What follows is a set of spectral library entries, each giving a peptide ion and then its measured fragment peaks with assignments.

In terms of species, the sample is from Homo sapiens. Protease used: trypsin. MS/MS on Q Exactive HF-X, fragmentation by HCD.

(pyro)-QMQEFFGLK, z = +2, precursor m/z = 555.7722
100.0673 124
101.0718 546 immonium Q
106.9356 130
118.0057 129
120.0816 307 immonium F
122.3871 137
124.6549 145
129.1033 327 y1-H2O+
130.0872 309 y1-NH3+
147.1140 538 y1+
167.0825 999
215.0865 264 a2+
231.5429 172
241.0832 315
243.0818 321 b2+
258.1104 222 internal-QE
301.2829 409
301.3226 303
313.6025 147
317.2228 697 y3+
371.1413 673 b3+
425.7296 273 y7-H2O++
464.2889 629 y4+
500.1815 239 b4+
611.3593 406 y5+
740.3967 340 y6+
851.4350 266 y7-NH3+
Est. probability: 99%

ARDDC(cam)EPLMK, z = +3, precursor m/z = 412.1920
102.0558 784 immonium E
104.0542 138 immonium M
105.0663 107
110.0719 144
110.8110 71
115.0873 85
116.0173 429
120.0815 172
129.1032 464 y1-H2O+
130.0508 225
130.0871 265 y1-NH3+
133.0439 248 immonium C(cam)
136.0769 104
145.0166 68
145.0612 157
147.1138 687 y1+
159.0774 92
169.6539 83
175.1200 130
179.4451 63
183.1505 354
199.0724 219
209.8492 89
211.1223 88 b2-NH3+
211.1448 685
212.9365 84
213.3705 85
217.1390 101
228.1468 86 b2+
229.6043 96 b4++
238.1185 169
244.1679 138
244.6504 613 y4++
255.1115 86
257.1623 138
260.0878 76
260.1440 105 y2-H2O+
264.1122 77
278.1548 709 y2+
287.1109 77
294.1837 94
295.6226 200
301.3126 183
309.6215 74 b5++
342.1868 107 internal-PLM
360.2010 129
384.2708 400
387.1659 78 internal-RDD
391.2420 338 y3+
393.8488 100
416.2630 108
458.2022 999 b4+
475.2289 361
488.2922 934 y4+
527.2260 610
563.3221 97
575.3379 125
590.2365 78 a5+
599.3275 108 y5-H2O+
618.2323 635 b5+
643.2556 82
659.4484 73
661.8871 68
719.2733 159
747.2743 167 b6+
935.1792 71
Est. probability: 99%

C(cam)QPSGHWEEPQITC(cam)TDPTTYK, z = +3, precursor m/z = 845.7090
101.3045 29
102.0017 35
109.5045 29
115.0871 135
116.0169 36
119.0822 61
123.2007 30
129.0667 40
129.1028 41 y1-H2O+
133.0435 400 a1+
136.0765 50 immonium Y
138.0551 44
144.0127 39
147.0771 36 y2-NH3++
147.1131 87 y1+
153.0688 27
159.0925 44 immonium W
160.0538 43
161.0387 69
178.0649 999
181.0614 268
198.0881 162
198.1250 67 internal-QP-CO
204.0888 31
212.9226 67
226.1193 449 internal-QP
227.0479 45
244.0771 68 internal-TC(cam)-H2O
261.1029 39 a2+
262.0862 107 internal-TC(cam)
271.0870 91 b2-H2O+
272.0691 191 b2-NH3+
278.8831 30
289.0972 808 b2+
301.2924 98
310.1772 100 y2+
324.1462 37 internal-HW
337.1525 60
339.2036 77 internal-PQI
351.1786 51
377.1113 45 internal-C(cam)TD
379.1734 124 internal-PSGH
411.2242 110 y3+
422.2411 53
440.6309 30
463.2192 35 internal-PTTY
478.1620 53 internal-TC(cam)TD
491.6905 31 b8++
493.2169 42 y8++
537.2637 43
543.7435 65 y9++
547.7051 48 b9-NH3++
556.2200 88 b9++
565.2531 67 internal-PSGHW
591.3150 42 y5-H2O+
596.2386 53 b10-NH3++
604.7482 68 b10++
609.3251 946 y5+
613.2593 103
639.2614 69
659.7701 47 b11-H2O++
660.2662 67 b11-NH3++
667.2637 101 b6+
668.7780 121 b11++
676.2759 58
694.3033 149
703.8414 41 y12-H2O++
704.8340 49
712.8454 154 y12++
724.3521 79 y6+
725.3456 38
725.8190 44
805.3182 44
816.3445 52
819.8516 45
823.3381 387
825.3983 200 y7+
920.3868 63
922.3785 36
982.3768 66 b8+
985.4320 245 y8+
1048.4669 155
1049.4509 91
1086.4763 517 y9+
1094.3964 97 b9-NH3+
1111.4303 297 b9+
1113.4316 51
1114.9777 36
1115.9968 57
1124.0138 179 y19++
1161.5115 69
1199.5734 182 y10+
1244.9260 42
1336.5322 75 b11+
1424.6694 118 y12+
1449.6062 46 b12+
1622.6444 40
Est. probability: 99%